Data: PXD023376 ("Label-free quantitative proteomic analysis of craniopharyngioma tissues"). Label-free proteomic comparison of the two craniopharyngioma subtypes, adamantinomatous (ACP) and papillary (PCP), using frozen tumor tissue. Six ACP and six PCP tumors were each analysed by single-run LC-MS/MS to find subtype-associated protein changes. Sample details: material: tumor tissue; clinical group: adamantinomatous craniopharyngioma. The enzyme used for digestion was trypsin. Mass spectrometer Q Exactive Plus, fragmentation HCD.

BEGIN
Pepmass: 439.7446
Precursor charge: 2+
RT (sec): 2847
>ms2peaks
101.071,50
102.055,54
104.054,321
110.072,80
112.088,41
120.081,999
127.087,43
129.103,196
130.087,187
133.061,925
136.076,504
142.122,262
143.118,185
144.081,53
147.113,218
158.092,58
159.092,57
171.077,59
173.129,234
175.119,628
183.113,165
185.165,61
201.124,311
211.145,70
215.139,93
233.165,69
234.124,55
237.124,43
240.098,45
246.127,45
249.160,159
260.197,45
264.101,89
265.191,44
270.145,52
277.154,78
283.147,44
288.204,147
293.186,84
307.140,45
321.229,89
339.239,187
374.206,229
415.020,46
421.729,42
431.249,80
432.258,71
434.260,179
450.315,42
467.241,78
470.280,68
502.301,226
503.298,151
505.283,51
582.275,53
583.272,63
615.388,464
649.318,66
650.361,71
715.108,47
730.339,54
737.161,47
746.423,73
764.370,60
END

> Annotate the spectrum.
133.061 -> y1, 264.101 -> y2, 339.239 -> b3, 502.301 -> b4, 615.388 -> b5, 746.423 -> b6, 321.229 -> b3-H2O, 374.206 -> int PIY, 104.054 -> immonium M, 136.076 -> immonium Y

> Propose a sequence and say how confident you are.
KPIYLMN [0.90]

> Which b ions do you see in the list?
b3, b4, b5 and b6.

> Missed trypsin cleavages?
The peptide contains none.

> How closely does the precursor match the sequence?
By calculation the m/z is 439.7439, which means an error of +1.7 ppm.

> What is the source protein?
Keratin, type I cytoskeletal 39 (KRT39, Q6A163), residues 68 to 74.